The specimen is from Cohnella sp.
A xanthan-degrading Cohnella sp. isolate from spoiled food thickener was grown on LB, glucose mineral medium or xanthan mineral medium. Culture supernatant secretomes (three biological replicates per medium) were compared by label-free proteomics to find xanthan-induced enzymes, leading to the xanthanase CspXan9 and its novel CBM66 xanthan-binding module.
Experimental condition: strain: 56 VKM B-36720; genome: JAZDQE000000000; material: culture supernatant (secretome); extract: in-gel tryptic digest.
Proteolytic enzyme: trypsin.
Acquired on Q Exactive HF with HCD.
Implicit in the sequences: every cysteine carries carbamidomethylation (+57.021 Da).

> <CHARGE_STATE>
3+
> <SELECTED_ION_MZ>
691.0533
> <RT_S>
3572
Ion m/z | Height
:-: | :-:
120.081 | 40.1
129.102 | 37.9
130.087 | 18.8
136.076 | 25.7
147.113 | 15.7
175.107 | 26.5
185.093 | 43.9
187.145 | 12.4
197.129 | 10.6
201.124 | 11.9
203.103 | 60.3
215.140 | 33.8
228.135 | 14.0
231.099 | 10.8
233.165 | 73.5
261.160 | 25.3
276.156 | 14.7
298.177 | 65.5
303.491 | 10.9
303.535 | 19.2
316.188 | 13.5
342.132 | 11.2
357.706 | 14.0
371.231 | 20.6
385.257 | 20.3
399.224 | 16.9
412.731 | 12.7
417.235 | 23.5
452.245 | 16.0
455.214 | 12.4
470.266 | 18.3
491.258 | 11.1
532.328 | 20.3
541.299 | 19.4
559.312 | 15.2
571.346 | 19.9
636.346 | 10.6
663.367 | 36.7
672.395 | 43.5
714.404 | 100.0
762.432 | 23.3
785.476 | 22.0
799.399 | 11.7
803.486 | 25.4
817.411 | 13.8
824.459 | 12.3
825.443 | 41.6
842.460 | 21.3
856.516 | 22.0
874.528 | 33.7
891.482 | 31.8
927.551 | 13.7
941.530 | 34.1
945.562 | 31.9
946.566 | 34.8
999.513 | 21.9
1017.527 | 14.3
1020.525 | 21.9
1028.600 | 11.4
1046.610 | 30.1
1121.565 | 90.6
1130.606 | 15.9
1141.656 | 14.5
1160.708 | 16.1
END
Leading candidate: ELKPGEYLSLVQPEDLLK (prob. 0.99)
Mods: none | Cleavages seen: 9 of 17
Peak assignments:
* 714.404 = y6
* 825.443 = y7-NH3
* 129.102 = y1-H2O
* 941.530 = y8
* 215.140 = a2
* 136.076 = immonium Y
* 999.513 = b9-H2O
* 842.460 = y7
* 371.231 = b3
* 130.087 = y1-NH3
* 1130.606 = b10
* 147.113 = y1
* 1141.656 = y10
* 1017.527 = b9
* 357.706 = y6²⁺
* 817.411 = b7
* 412.731 = y7-H2O²⁺
* 455.214 = PEDL internal
* 187.145 = y3²⁺
* 824.459 = y7-H2O
* 799.399 = b7-H2O
* 342.132 = PED internal
* 636.346 = b6-H2O
Further peaks fit a co-eluting peptide: FITEEVMFPLR, 2+, precursor 691.37. Ions: b2 261.160, y3 385.257, y4 532.328, y5 663.367, y6 762.432, y7 891.482, y8 1020.525, y9 1121.565